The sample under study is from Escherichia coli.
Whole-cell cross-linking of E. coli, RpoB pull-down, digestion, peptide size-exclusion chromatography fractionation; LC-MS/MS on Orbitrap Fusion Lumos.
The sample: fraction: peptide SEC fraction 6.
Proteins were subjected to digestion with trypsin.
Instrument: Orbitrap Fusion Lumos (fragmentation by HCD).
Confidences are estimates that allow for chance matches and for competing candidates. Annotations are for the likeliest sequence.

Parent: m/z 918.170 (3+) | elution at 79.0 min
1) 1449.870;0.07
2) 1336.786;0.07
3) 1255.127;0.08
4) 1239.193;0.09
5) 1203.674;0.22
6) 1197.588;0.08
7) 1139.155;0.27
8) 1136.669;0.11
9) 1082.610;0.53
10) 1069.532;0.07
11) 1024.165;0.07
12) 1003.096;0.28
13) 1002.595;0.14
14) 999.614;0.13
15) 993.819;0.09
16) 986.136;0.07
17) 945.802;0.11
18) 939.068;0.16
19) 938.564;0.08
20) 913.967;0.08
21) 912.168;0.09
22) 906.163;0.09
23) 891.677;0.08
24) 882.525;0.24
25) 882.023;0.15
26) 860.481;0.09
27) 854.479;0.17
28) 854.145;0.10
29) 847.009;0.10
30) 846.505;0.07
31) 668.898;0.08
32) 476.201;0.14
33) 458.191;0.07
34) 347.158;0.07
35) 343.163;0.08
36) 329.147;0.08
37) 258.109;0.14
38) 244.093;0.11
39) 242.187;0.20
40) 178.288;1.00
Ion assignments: 999.61 [y(9)+], 1136.67 [y(10)+ +H], 1336.79 [y(12)+ +SL], 668.90 [y(12)++], 1449.87 [y(13)+ +L], 846.51 [y(15)++ +EI], 882.02 [y(16)++ +A], 938.56 [y(17)++ +L], 1002.60 [y(18)++ +Q], 1082.61 [y(19)++ +C[Carbamidomethyl]], 1139.16 [y(20)++ +L], 1203.67 [y(21)++ +E], 347.16 [b(4)+], 476.20 [b(5)+ +E], 258.11 [b(3)-H2O+], 329.15 [b(4)-H2O+], 458.19 [b(5)-H2O+], 912.17 [parent-H2O+++], 847.01 [y(15)++ iso1], 882.53 [y(16)++ iso1], 939.07 [y(17)++ iso1], 1003.10 [y(18)++ iso1]
Possible peptides: {"SSTAELC[Carbamidomethyl]QLAEILSLHPISLSLLEK": 0.99}
Mods: carbamidomethylation on C7
Share of listed intensity explained: 56%
Backbone bonds with an ion: 11 of 24
Protein match: Uncharacterized protein YciW (yciW, P76035)
Precursor neutral mass: 2751.488 Da